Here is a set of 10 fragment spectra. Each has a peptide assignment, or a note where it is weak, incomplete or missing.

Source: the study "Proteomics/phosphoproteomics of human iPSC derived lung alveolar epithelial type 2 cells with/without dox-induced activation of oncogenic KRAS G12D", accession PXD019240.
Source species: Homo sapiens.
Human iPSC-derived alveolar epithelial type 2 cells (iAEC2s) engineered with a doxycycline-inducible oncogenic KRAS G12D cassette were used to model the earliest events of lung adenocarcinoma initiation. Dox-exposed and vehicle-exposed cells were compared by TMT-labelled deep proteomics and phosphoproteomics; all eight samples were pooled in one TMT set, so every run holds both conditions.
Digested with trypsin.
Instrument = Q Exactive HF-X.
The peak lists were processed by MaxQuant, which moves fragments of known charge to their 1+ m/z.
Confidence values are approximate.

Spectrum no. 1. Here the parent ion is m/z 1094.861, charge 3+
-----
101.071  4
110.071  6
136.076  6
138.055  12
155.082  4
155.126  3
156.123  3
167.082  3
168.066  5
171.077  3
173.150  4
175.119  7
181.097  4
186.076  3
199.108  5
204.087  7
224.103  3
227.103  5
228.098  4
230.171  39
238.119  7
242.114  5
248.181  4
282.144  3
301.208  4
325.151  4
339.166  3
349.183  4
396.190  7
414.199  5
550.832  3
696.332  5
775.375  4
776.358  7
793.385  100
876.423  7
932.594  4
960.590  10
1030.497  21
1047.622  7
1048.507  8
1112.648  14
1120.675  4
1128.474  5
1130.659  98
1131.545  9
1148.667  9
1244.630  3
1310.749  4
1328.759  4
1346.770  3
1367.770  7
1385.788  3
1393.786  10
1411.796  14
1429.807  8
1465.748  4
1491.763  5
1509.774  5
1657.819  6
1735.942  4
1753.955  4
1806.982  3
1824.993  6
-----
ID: (+229.16)-AGK(+229.16)SGTSTPTT(+79.97)PGSTAITPGT(+79.97)PPSYSSR
Probability correct: 90%
Protein match: Microtubule-associated protein 2 (MAP2, P11137) | Precursor neutral mass: 3281.561 Da | Order not shown by the fragments: G2-T6, P9-T10, T11-T18, P19-T21, P23-Y25
Interpreted peaks: immonium Y at 136.08, int PG at 155.08, y1 at 175.12, int TP-H2O at 181.10, int TP at 199.11, int PGS-H2O at 224.10, tag ion at 230.17, int PGS at 242.11, int PPS at 282.14, b1 at 301.21, y3 at 349.18, int PGSTA at 414.20, y6 at 696.33, y7-H2O at 775.38, y7-NH3 at 776.36, y7 at 793.39, y8-H3PO4 at 876.42, a6 at 932.59, b6 at 960.59, y10-H3PO4 at 1030.50, b7 at 1047.62, a8 at 1120.68, y10 at 1128.47, b8-H2O at 1130.66, y11-H3PO4 at 1131.55, b8 at 1148.67, y12-H3PO4 at 1244.63, b10-H2O at 1328.76, b10 at 1346.77, b11-H3PO4 at 1429.81, b11-H2O at 1509.77, y17-H3PO4 at 1657.82

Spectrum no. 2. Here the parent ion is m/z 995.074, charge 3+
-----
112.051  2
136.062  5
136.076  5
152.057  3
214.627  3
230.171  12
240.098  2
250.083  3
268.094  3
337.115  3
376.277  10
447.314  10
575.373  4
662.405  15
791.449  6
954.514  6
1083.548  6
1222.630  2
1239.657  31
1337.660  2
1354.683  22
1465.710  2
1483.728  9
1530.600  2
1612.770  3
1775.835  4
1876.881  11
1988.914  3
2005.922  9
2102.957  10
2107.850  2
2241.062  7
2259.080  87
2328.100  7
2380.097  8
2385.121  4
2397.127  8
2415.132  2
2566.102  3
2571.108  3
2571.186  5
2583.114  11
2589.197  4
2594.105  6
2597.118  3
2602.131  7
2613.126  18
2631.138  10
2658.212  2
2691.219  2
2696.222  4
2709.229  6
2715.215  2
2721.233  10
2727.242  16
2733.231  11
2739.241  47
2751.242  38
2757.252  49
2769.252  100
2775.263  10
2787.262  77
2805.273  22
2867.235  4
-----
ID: (+42.01)-S(+79.97)SSSSS(+79.97)PRETYEEDREYESQAK(+229.16)
Probability correct: 40%
Runners-up: (+42.01)-S(+79.97)S(+79.97)SSSSPRETYEEDREYESQAK(+229.16) - 10%; (+42.01)-SS(+79.97)SSSS(+79.97)PRETYEEDREYESQAK(+229.16) - 10%; (+42.01)-S(+79.97)SS(+79.97)SSSPRETYEEDREYESQAK(+229.16) - 10%; something else - 30%
The doubt is over which residue is modified.
Precursor neutral mass: 2982.200 Da
Interpreted peaks under the best match: immonium Y at 136.08, tag ion at 230.17, y1 at 376.28, y2 at 447.31, y3 at 575.37, y4 at 662.41, y5 at 791.45, y6 at 954.51, y7 at 1083.55, y8-NH3 at 1222.63, y8 at 1239.66, y9-NH3 at 1337.66, y9 at 1354.68, y10-H2O at 1465.71, y10 at 1483.73, y11 at 1612.77, y12 at 1775.84, y13 at 1876.88, y14-NH3 at 1988.91, y14 at 2005.92, y16-H2O at 2241.06, y16 at 2259.08, y17-H3PO4 at 2328.10, y18-H3PO4 at 2415.13, y19-NH3 at 2583.11, y20-H3PO4 at 2589.20

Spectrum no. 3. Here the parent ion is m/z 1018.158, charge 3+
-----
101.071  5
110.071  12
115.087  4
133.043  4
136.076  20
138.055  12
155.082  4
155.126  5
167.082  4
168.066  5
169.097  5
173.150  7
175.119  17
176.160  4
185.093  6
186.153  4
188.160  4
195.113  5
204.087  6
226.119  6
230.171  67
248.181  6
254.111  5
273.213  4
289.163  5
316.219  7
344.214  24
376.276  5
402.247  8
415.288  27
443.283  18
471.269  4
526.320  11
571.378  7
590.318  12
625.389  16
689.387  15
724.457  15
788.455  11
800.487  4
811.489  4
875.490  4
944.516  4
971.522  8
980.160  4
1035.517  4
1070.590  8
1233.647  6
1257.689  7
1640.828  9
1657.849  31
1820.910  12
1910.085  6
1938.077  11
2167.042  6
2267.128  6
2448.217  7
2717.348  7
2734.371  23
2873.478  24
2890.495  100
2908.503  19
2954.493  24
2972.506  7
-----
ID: (+229.16)-NVM(+15.99)VVSC(+57.02)VYPSSEK(+229.16)NNSNS(+79.97)LNR
Probability correct: 90%
Runners-up: (+229.16)-NVM(+15.99)VVSC(+57.02)VYPSSEK(+229.16)NNS(+79.97)NSLNR - 10%
The doubt is over which residue is modified.
Protein match: Serine/threonine-protein phosphatase 4 regulatory subunit 2 (PPP4R2, Q9NY27) | Precursor neutral mass: 3051.452 Da | Order not shown by the fragments: V8-S19
Interpreted peaks under the best match: immonium C(cam) at 133.04, immonium Y at 136.08, y1 at 175.12, tag ion at 230.17, y2 at 289.16, a1 at 316.22, b1 at 344.21, y3 at 402.25, a2 at 415.29, b2 at 443.28, y4-H3PO4 at 471.27, b3-CH4SO at 526.32, b3 at 590.32, b4-CH4SO at 625.39, b4 at 689.39, b5-CH4SO at 724.46, b5 at 788.46, b6-CH4SO at 811.49, b6 at 875.49, b7-CH4SO at 971.52, b7 at 1035.52, b8-CH4SO at 1070.59, b9-CH4SO at 1233.65, y9-H3PO4 at 1257.69, y13-H3PO4 at 1657.85, y14-H3PO4 at 1820.91, y17-H3PO4 at 2167.04

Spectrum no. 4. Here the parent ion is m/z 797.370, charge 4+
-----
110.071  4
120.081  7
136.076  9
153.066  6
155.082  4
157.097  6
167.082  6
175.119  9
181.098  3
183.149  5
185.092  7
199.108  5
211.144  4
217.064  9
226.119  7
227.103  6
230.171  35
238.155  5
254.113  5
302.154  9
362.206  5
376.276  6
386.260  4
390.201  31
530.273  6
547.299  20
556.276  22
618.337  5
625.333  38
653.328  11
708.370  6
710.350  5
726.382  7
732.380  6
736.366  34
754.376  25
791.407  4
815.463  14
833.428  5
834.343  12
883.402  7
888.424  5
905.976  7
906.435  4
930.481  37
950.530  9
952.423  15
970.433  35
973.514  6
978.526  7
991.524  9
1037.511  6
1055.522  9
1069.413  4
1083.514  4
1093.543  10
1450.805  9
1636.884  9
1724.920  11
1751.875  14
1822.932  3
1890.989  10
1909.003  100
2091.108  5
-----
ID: (+229.16)-C(+57.02)PS(+79.97)PTM(+15.99)S(+79.97)LPSSWK(+229.16)YPTNAPGAFR
Probability correct: 85%
Runners-up: (+229.16)-C(+57.02)PS(+79.97)PT(+79.97)M(+15.99)SLPSSWK(+229.16)YPTNAPGAFR - 10%
The doubt is over which residue is modified.
Protein match: Synaptopodin (SYNPO, Q8N3V7) | Precursor neutral mass: 3185.451 Da | Order not shown by the fragments: P2-P9, P19-F22
Interpreted peaks under the best match: immonium F at 120.08, immonium Y at 136.08, y1 at 175.12, int APG at 226.12, tag ion at 230.17, a1 at 362.21, b1 at 390.20, y5-NH3 at 530.27, y5 at 547.30, b3-H3PO4 at 556.28, y6 at 618.34, b4-H3PO4 at 653.33, y7 at 732.38, b5-H3PO4 at 754.38, int PSSWK(+229.16) at 815.46, y8 at 833.43, b5-H2O at 834.34, y14++ at 905.98, y9 at 930.48, int PSSWK(+229.16)Y at 978.53, y10 at 1093.54, y11 at 1450.81, y12 at 1636.88, y15-NH3 at 1890.99

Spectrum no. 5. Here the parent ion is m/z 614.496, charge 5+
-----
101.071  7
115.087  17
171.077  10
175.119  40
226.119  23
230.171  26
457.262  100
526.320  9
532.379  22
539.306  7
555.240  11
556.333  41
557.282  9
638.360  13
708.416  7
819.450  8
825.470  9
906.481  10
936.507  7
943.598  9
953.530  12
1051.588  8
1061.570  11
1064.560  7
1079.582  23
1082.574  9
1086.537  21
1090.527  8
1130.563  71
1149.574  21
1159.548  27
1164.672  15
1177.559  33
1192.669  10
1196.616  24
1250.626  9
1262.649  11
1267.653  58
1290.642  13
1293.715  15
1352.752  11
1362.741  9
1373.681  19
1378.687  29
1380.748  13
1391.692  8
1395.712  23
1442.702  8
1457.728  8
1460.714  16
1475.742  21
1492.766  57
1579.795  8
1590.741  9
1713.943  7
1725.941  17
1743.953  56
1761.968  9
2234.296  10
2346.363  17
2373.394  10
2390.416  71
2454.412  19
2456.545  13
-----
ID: (+229.16)-SGT(+79.97)PPRQGSITSPQANEQSVT(+79.97)PQRR
Probability correct: 55%
Runners-up: (+229.16)-S(+79.97)GTPPRQGSITSPQANEQSVT(+79.97)PQRR - 20%; (+229.16)-SGT(+79.97)PPRQGSITSPQANEQS(+79.97)VTPQRR - 15%; (+229.16)-S(+79.97)GTPPRQGSITSPQANEQS(+79.97)VTPQRR - 5%
The doubt is over which residue is modified.
Protein match: Serine/arginine repetitive matrix protein 2 (SRRM2, Q9UQ35) | Precursor neutral mass: 3067.444 Da
Interpreted peaks under the best match: immonium Q at 101.07, y1 at 175.12, int PQ at 226.12, tag ion at 230.17, b3-H3PO4 at 457.26, y4-NH3 at 539.31, b3 at 555.24, y4 at 556.33, y7-H3PO4 at 825.47, y8-H3PO4 at 953.53, b9-H3PO4 at 1079.58, y9-H3PO4 at 1082.57, b8 at 1090.53, b9-H2O at 1159.55, b9 at 1177.56, b10-H3PO4 at 1192.67, y10-H3PO4 at 1196.62, a10 at 1262.65, y11-H3PO4 at 1267.65, b10 at 1290.64, b11-H3PO4 at 1293.72, b11-H2O at 1373.68, b12-H3PO4 at 1380.75, b11 at 1391.69, y12-H3PO4 at 1395.71, b12-H2O at 1460.71, y13-H3PO4 at 1492.77, y14-H3PO4 at 1579.80, y13 at 1590.74

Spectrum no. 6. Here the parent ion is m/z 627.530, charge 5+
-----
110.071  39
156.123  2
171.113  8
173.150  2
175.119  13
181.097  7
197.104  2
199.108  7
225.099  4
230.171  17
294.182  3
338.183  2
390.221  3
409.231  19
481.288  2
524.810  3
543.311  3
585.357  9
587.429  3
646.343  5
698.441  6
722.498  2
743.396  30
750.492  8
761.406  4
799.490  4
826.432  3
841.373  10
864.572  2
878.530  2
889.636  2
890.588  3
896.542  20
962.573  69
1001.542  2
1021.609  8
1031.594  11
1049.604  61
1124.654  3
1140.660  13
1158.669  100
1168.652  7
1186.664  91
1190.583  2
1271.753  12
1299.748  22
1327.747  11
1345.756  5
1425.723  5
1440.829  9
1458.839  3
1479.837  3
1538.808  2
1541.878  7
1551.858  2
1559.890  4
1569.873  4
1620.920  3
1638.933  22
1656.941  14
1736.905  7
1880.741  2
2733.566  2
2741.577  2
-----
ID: (+229.16)-K(+229.16)YPDSHLPT(+79.97)LGSK(+229.16)TPPAS(+79.97)PHR
Probability correct: 70%
Runners-up: (+229.16)-K(+229.16)YPDSHLPTLGSK(+229.16)T(+79.97)PPAS(+79.97)PHR - 20%; (+229.16)-K(+229.16)YPDSHLPTLGS(+79.97)K(+229.16)TPPAS(+79.97)PHR - 5%
The doubt is over which residue is modified.
Protein match: Sickle tail protein homolog (KIAA1217, Q5T5P2) | Precursor neutral mass: 3132.614 Da
Interpreted peaks under the best match: immonium H at 110.07, int LG at 171.11, y1 at 175.12, int TP-H2O at 181.10, int SH-CO at 197.10, int TP at 199.11, int SH at 225.10, tag ion at 230.17, int SHL at 338.18, y3 at 409.23, b1 at 587.43, y6-H3PO4 at 646.34, a2 at 722.50, y7-H3PO4 at 743.40, b2 at 750.49, y7 at 841.37, b4 at 962.57, a5 at 1021.61, b5-H2O at 1031.59, b5 at 1049.60, a6 at 1158.67, b6-H2O at 1168.65, b6 at 1186.66, a7 at 1271.75, b7 at 1299.75, y11-H3PO4 at 1345.76, y11-H2O at 1425.72, y12-H3PO4 at 1458.84, b9-H3PO4 at 1479.84, y12-H2O at 1538.81, y14-H3PO4 at 1736.91

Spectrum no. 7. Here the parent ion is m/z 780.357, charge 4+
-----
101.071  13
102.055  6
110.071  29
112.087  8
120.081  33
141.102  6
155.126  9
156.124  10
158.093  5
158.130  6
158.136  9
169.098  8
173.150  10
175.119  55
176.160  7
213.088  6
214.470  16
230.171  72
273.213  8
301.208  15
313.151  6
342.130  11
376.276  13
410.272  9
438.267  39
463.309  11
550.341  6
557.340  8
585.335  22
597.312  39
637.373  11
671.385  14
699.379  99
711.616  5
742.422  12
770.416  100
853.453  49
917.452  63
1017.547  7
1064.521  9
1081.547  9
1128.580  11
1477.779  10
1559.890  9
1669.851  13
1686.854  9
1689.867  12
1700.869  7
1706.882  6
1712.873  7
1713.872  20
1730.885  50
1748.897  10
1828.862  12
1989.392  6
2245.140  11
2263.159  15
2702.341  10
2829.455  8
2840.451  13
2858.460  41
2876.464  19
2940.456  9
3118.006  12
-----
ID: (+229.16)-AHFNAM(+15.99)FQPSS(+79.97)PTRRPGFS(+79.97)PTSHR
Probability correct: 60%
Runners-up: (+229.16)-AHFNAM(+15.99)FQPS(+79.97)SPTRRPGFS(+79.97)PTSHR - 15%; (+229.16)-AHFNAM(+15.99)FQPSS(+79.97)PT(+79.97)RRPGFSPTSHR - 5%; something else - 20%
The doubt is over which residue is modified.
Precursor neutral mass: 3117.399 Da
Interpreted peaks under the best match: immonium Q at 101.07, immonium H at 110.07, immonium R-NH3 at 112.09, immonium F at 120.08, y1-NH3 at 158.09, y1 at 175.12, tag ion at 230.17, a1 at 273.21, b1 at 301.21, int QPS at 313.15, a2 at 410.27, b2 at 438.27, a3 at 557.34, b3 at 585.34, y5 at 597.31, a4 at 671.39, b4 at 699.38, a5 at 742.42, b5 at 770.42, b6-CH4SO at 853.45, b6 at 917.45, b7 at 1064.52, b8-CH4SO at 1128.58, y13-H3PO4 at 1477.78, y16-H3PO4 at 1828.86

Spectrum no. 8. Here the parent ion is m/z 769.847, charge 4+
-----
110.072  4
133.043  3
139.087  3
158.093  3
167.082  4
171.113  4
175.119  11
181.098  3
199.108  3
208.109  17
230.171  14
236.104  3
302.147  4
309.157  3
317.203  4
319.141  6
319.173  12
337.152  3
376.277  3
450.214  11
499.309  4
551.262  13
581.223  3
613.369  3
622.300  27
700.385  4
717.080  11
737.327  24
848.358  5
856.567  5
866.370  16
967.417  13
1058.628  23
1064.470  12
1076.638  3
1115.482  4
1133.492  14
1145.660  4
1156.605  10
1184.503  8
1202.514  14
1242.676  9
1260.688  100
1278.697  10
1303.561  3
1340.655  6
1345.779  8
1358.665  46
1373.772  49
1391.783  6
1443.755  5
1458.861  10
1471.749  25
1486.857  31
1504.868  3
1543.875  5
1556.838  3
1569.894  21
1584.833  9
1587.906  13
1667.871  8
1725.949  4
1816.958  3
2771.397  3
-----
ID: (+229.16)-SLS(+79.97)K(+229.16)SDSDLLTC(+57.02)S(+79.97)PTEDATMGSR
Probability correct: 85%
Runners-up: (+229.16)-SLSK(+229.16)S(+79.97)DSDLLTC(+57.02)S(+79.97)PTEDATMGSR - 10%
The doubt is over which residue is modified.
Protein match: Ankyrin repeat and SAM domain-containing protein 1A (ANKS1A, Q92625) | Precursor neutral mass: 3075.359 Da | Order not shown by the fragments: L2-D6, S7-D8, T11-S13, G21-S22
Interpreted peaks under the best match: immonium C(cam) at 133.04, y1-NH3 at 158.09, int PT-CO at 171.11, y1 at 175.12, int PT-H2O at 181.10, int PT at 199.11, tag ion at 230.17, y3-NH3 at 302.15, b1 at 317.20, y3 at 319.17, y4 at 450.21, b3-H3PO4 at 499.31, y5 at 551.26, y6 at 622.30, y7 at 737.33, y8-H2O at 848.36, b4-H3PO4 at 856.57, y8 at 866.37, y9 at 967.42, b6-H3PO4 at 1058.63, y10 at 1064.47, y11-H3PO4 at 1133.49, b7-H3PO4 at 1145.66, b6 at 1156.61, b8-H3PO4 at 1260.69, b8-H2O at 1340.66, b8 at 1358.67, b9-H3PO4 at 1373.77, a9 at 1443.76, b9 at 1471.75, b10-H3PO4 at 1486.86, a10 at 1556.84, b10 at 1584.83, b11-H3PO4 at 1587.91, b11-H2O at 1667.87

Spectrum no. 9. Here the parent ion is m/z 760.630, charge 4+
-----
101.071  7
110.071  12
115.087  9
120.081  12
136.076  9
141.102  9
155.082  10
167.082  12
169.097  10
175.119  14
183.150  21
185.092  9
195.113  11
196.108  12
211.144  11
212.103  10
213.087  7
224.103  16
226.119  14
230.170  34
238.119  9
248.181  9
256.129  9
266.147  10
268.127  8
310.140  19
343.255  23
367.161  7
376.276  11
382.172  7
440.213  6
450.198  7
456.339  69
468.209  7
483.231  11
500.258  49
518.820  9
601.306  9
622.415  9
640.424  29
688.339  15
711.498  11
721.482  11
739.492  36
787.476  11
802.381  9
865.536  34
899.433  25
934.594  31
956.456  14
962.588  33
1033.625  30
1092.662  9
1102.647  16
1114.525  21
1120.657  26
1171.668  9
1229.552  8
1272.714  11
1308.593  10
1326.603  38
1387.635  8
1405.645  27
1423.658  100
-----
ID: (+229.16)-LIPSVGS(+79.97)PASSTPLPPDGTGPNSTPNNR
Probability correct: 95%
Protein match: B-cell CLL/lymphoma 9 protein (BCL9, O00512) | Precursor neutral mass: 3038.491 Da | Order not shown by the fragments: P3-S4, G6-L14, G18-T19, P25-N27
Interpreted peaks: int PA-CO at 141.10, int GP at 155.08, int PS-H2O at 167.08, int PA at 169.10, y1 at 175.12, int IP-CO at 183.15, int PS at 185.09, int PP at 195.11, int IP at 211.14, int PN at 212.10, int PD at 213.09, tag ion at 230.17, int PAS-H2O at 238.12, int PAS at 256.13, int PPD at 310.14, b1 at 343.26, int PPDG at 367.16, b2 at 456.34, int PPDGT at 468.21, y4-NH3 at 483.23, y4 at 500.26, y5 at 601.31, b4-H2O at 622.42, b4 at 640.42, y6 at 688.34, a5 at 711.50, b5-H2O at 721.48, b5 at 739.49, y7 at 802.38, b7-H3PO4 at 865.54, y8 at 899.43, y9 at 956.46, b8-H3PO4 at 962.59, b9-H3PO4 at 1033.63, y11 at 1114.53, b10-H3PO4 at 1120.66, y12 at 1229.55, y13-H2O at 1308.59, y13 at 1326.60, y14-H2O at 1405.65, y14 at 1423.66

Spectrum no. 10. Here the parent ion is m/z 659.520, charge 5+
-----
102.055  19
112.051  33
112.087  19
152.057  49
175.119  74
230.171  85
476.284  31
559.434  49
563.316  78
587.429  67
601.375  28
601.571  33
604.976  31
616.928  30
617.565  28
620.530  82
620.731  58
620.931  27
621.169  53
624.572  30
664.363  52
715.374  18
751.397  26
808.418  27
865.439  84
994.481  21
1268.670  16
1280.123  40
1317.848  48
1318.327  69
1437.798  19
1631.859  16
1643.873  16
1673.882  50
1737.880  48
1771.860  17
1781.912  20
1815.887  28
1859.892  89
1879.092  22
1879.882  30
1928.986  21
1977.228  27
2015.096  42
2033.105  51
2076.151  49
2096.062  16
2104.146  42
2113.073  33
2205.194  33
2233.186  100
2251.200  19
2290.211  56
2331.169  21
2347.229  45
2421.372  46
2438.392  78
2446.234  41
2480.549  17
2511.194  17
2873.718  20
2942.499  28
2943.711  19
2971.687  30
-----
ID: (+229.16)-K(+229.16)PS(+79.97)GGSSRGNSRPGT(+79.97)PSAEGGSTSSTLR
Probability correct: 15%
Runners-up: (+229.16)-K(+229.16)PSGGS(+79.97)SRGNSRPGT(+79.97)PSAEGGSTSSTLR - 10%; (+229.16)-K(+229.16)PSGGSSRGNS(+79.97)RPGT(+79.97)PSAEGGSTSSTLR - 10%; (+229.16)-K(+229.16)PSGGSSRGNSRPGT(+79.97)PS(+79.97)AEGGSTSSTLR - 10%; something else - 55%
The doubt is over which residue is modified.
Precursor neutral mass: 3292.564 Da
Interpreted peaks under the best match: immonium E at 102.06, immonium R-NH3 at 112.09, y1 at 175.12, tag ion at 230.17, y4 at 476.28, a1 at 559.43, y5 at 563.32, b1 at 587.43, y6 at 664.36, y7 at 751.40, y8 at 808.42, y9 at 865.44, y10 at 994.48, b19-H3PO4 at 2331.17